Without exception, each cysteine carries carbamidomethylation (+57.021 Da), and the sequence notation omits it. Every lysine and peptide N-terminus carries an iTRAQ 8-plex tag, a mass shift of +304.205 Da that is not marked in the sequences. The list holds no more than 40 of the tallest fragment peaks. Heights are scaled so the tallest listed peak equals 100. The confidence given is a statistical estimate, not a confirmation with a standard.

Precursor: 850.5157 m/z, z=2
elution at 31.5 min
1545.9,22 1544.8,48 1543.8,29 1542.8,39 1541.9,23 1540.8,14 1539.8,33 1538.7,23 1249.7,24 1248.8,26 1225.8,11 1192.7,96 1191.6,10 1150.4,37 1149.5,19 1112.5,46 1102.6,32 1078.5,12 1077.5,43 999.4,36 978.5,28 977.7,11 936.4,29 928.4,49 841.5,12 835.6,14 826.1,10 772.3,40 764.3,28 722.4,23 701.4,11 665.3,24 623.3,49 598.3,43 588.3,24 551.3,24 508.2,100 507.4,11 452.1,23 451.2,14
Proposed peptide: GLILAGSADFK
Probability: 0.99
Other possibilities: none
Modifications: only the fixed ones | Explained intensity: 27% | Cleavages seen: 6 of 10 | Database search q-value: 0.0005 | Protein: Eukaryotic peptide chain release factor subunit 1 (SUP45, P12385) | Taxon: Saccharomyces cerevisiae | Order not shown by the fragments: G1-L2, G6-D9
Ions assigned:
1545.9,22(n/a) 1544.8,48(n/a) 1543.8,29(n/a) 1542.8,39(n/a) 1541.9,23(n/a) 1540.8,14(n/a) 1539.8,33(n/a) 1538.7,23(n/a) 1249.7,24(n/a) 1248.8,26(n/a) 1225.8,11(y9) 1192.7,96(n/a) 1191.6,10(n/a) 1150.4,37(n/a) 1149.5,19(n/a) 1112.5,46(y8) 1102.6,32(b9) 1078.5,12(n/a) 1077.5,43(n/a) 999.4,36(y7) 978.5,28(n/a) 977.7,11(n/a) 936.4,29(n/a) 928.4,49(y6) 841.5,12(p-H2O++) 835.6,14(n/a) 826.1,10(n/a) 772.3,40(b5) 764.3,28(n/a) 722.4,23(n/a) 701.4,11(b4) 665.3,24(n/a) 623.3,49(n/a) 598.3,43(y2) 588.3,24(b3) 551.3,24(n/a) 508.2,100(n/a) 507.4,11(n/a) 452.1,23(n/a) 451.2,14(y1)

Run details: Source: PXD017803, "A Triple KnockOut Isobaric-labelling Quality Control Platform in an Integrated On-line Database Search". Species sampled: Saccharomyces cerevisiae. For digestion, trypsin was used. Precursor fragmentation: CID. Fragment masses are of low resolution, good to about 0.5 m/z.